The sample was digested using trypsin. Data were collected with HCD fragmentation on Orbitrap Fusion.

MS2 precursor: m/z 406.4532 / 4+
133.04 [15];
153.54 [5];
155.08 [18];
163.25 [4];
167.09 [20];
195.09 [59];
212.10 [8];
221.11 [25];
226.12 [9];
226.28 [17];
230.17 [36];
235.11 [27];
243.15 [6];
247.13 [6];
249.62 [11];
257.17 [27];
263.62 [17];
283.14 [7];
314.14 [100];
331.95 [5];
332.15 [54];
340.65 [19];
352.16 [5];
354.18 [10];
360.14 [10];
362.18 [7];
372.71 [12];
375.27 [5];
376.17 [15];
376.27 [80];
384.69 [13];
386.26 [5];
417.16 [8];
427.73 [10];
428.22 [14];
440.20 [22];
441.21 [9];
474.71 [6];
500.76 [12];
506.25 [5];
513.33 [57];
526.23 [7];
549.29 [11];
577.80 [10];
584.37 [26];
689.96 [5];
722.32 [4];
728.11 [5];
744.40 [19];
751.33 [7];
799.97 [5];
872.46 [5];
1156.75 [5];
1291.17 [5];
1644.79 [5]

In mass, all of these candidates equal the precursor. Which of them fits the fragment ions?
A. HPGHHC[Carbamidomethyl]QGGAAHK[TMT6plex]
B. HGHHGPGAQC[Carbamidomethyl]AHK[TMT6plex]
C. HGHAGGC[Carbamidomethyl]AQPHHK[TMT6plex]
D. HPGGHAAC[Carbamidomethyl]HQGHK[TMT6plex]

The answer is B. How many b and y ions does each candidate match? 4 for A, 19 for B, 5 for C and 3 for D.

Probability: 0.99
Assignments: 376.27 is y1; 513.33 is y2; 257.17 is y2++; 584.37 is y3; 744.40 is y4; 372.71 is y4++; 872.46 is y5; 500.76 is y7++; 549.29 is y8++; 577.80 is y9++; 195.09 is b2; 332.15 is b3; 235.11 is b4++; 526.23 is b5; 263.62 is b5++; 340.65 is b7++; 751.33 is b8; 376.17 is b8++; 440.20 is b9++; 428.22 is y5-NH3++; 314.14 is b3-H2O; 167.09 is a2; 155.08 is int(GP); 212.10 is int(GPG); 226.12 is int(PGA); 283.14 is int(GPGA); 354.18 is int(PGAQ); 133.04 is immonium C(cam); 230.17 is tag ion